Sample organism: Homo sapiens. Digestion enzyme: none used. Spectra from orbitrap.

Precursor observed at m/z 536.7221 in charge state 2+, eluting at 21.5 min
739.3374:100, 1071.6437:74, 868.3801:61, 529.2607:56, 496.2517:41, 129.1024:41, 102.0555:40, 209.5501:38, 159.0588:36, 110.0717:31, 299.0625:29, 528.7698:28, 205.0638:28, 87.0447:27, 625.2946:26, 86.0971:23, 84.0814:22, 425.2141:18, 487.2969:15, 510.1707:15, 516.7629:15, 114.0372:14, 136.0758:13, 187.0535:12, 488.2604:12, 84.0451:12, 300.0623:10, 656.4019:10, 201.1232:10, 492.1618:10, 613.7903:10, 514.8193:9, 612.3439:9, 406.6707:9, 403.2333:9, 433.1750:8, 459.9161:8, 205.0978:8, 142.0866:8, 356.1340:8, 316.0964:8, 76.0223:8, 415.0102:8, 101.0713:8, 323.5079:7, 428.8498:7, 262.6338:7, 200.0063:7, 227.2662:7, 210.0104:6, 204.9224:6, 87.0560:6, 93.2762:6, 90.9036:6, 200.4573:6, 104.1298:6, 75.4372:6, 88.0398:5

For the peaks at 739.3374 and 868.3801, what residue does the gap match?
Between the peaks lies a gap of 129.0427, matching glutamate (E), for which the residue mass is 129.0426.

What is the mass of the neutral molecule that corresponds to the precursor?
By the relation M = (m/z − 1.00728) × 2, M is 1071.430 Da.

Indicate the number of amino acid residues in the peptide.
9 residues long.

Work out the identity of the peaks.
* 739.34 = y6+
* 868.38 = y7+
* 496.25 = y4+
* 102.06 = imm. E
* 205.06 = b2+
* 625.29 = y5+
* 425.21 = y3+
* 136.08 = imm. Y
* 187.05 = b2-H2O+
* 84.05 = imm. E-H2O
* 316.10 = b3-H2O+
* 76.02 = a1+
* 87.06 = imm. N

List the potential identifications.
CTENEASRY (confidence 0.99)

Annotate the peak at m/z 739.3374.
Ion y6+ is the peak at m/z 739.3374: the last 6 residues (NEASRY), charge 1+.

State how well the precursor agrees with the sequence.
Calculated m/z: 536.7218; error: +0.5 ppm.